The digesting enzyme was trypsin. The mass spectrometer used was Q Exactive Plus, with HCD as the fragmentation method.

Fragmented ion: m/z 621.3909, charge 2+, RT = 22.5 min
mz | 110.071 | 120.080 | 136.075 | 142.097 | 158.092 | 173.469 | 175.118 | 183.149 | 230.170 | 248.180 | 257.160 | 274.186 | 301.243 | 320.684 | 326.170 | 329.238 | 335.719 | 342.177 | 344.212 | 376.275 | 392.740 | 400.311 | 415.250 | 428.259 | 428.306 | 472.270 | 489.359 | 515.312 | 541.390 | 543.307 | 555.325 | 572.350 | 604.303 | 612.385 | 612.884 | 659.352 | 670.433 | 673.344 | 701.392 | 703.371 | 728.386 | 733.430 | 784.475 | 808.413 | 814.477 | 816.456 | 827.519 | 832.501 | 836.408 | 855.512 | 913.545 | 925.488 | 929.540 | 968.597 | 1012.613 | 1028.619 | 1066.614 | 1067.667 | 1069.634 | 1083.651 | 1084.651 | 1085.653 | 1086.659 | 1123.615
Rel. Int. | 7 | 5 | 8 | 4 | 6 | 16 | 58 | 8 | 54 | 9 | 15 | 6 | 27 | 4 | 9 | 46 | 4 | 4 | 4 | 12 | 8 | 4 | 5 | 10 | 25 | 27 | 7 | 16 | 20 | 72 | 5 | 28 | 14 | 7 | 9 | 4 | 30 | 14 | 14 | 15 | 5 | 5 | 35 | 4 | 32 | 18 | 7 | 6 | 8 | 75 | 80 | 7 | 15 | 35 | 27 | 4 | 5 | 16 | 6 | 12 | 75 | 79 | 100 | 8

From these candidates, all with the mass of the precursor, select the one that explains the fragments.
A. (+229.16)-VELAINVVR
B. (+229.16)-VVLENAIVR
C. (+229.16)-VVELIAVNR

The answer is (+229.16)-VVLENAIVR, option B.

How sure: almost certain, 99%
Peak annotations: y_1 +R at 175.12 | y_2 +V at 274.19 | y_5 +NAI at 572.35 | y_6 +E at 701.39 | y_7 +L at 814.48 | y_8 +V at 913.55 | b_1 +(+229.16)-V at 329.24 | b_2 +V at 428.31 | b_3 +L at 541.39 | b_4 +E at 670.43 | b_5 +N at 784.48 | b_6 +A at 855.51 | b_7 +I at 968.60 | b_8 +V at 1067.67 | y_1-NH3 at 158.09 | y_2-NH3 at 257.16 | y_5-NH3 at 555.33 | a_1 at 301.24 | a_2 at 400.31 | a_6 at 827.52 | parent-H2O^2 at 612.39 | parent-NH3^2 at 612.88 | whole tag at 230.17